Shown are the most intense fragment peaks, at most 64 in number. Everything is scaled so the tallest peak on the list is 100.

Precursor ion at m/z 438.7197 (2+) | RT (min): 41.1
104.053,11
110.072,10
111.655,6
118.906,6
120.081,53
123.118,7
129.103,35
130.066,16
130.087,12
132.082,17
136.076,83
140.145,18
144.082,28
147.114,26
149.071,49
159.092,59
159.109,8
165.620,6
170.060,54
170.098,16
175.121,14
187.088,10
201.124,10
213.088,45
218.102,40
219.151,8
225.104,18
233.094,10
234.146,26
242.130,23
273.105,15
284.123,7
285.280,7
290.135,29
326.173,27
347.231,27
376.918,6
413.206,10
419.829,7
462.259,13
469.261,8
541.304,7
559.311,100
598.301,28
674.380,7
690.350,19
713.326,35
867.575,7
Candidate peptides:
- WMPDLSK (0.99)
Mods: none
Chemical formula: C40H61N9O11S
Theoretical neutral mass: 875.4211 Da
Matched intensity: 37%
Species: Saccharomyces cerevisiae
Neutral mass: 875.425 Da
Stretches of unproven order: none
Fragment ions:
104.053,11 imm M
110.072,10 ?
111.655,6 ?
118.906,6 ?
120.081,53 ?
123.118,7 ?
129.103,35 y1-H2O
130.066,16 ?
130.087,12 y1-NH3
132.082,17 ?
136.076,83 ?
140.145,18 ?
144.082,28 ?
147.114,26 y1
149.071,49 ?
159.092,59 imm W
159.109,8 ?
165.620,6 ?
170.060,54 ?
170.098,16 ?
175.121,14 ?
187.088,10 ?
201.124,10 ?
213.088,45 ?
218.102,40 ?
219.151,8 ?
225.104,18 ?
233.094,10 ?
234.146,26 y2
242.130,23 ?
273.105,15 ?
284.123,7 ?
285.280,7 ?
290.135,29 a2
326.173,27 int(PDL)
347.231,27 y3
376.918,6 ?
413.206,10 int(PDLS)
419.829,7 ?
462.259,13 y4
469.261,8 ?
541.304,7 y5-H2O
559.311,100 y5
598.301,28 ?
674.380,7 ?
690.350,19 y6
713.326,35 ?
867.575,7 ?

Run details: Taxonomy: Saccharomyces cerevisiae. The sample was digested using trypsin. Fragmentation was done with HCD.